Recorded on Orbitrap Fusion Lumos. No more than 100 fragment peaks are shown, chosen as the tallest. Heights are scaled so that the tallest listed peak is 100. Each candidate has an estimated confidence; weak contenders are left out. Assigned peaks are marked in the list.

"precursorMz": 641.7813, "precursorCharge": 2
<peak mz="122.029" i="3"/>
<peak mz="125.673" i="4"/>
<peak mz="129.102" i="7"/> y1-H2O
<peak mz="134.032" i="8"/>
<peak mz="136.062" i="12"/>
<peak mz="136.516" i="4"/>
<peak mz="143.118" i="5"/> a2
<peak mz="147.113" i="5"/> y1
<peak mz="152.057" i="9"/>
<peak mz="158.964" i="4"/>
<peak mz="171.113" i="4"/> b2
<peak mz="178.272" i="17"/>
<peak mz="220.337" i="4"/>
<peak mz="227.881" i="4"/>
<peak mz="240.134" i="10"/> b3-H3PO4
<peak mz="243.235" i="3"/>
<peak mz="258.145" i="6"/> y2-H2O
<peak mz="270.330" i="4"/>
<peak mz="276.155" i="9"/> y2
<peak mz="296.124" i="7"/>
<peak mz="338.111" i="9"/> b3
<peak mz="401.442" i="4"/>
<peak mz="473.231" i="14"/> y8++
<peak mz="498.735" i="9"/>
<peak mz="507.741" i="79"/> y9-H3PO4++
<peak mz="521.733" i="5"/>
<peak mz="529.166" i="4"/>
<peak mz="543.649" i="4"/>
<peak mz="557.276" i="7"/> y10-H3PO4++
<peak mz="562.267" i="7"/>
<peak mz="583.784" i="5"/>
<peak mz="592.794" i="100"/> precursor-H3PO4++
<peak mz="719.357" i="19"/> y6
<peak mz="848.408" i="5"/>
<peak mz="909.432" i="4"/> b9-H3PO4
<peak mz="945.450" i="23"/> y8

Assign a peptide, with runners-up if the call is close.
AVS[Phospho]PEGEKEEK - 99%

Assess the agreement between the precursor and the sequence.
The error is -0.7 ppm, given a calculated m/z of 641.7818.

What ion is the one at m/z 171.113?
m/z 171.113 corresponds to b2, i.e. the first 2 residues (AV), charge 1+.

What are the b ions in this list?
b2 and b3.

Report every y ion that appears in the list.
y1, y2, y6 and y8.